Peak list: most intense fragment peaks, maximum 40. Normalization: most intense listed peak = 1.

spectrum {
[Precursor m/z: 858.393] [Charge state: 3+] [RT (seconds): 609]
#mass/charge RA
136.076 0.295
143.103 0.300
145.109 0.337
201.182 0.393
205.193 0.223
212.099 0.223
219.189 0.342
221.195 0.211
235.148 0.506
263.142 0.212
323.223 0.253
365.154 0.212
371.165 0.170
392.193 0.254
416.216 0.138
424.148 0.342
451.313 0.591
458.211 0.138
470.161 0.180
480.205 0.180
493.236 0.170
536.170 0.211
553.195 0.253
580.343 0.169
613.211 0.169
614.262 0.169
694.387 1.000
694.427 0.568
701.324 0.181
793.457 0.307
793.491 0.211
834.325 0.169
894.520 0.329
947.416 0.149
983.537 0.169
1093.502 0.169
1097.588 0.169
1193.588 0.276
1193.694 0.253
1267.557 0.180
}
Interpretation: YVEENDTLQSSNPDSTVNEK[iTRAQ8plex] (probable, 90%)
Modifications: an iTRAQ 8-plex tag on K20
Calculated monoisotopic mass: 2572.2083 Da
Bond coverage: 8 of 19
Species: Arachis hypogaea
Neutral mass: 2572.157 Da
Fragment matches:
  136.08 immonium Y
  235.15 a2
  263.14 b2
  392.19 b3
  451.31 y1
  458.21 int DTLQ
  580.34 y2
  614.26 int PDSTVN
  694.39 y3
  793.46 y4
  834.33 b7-NH3
  894.52 y5
  947.42 b8-NH3
  1193.59 y8

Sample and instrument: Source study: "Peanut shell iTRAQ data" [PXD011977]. The sample was obtained from Arachis hypogaea. Proteins were subjected to digestion with trypsin. Run on TripleTOF 5600.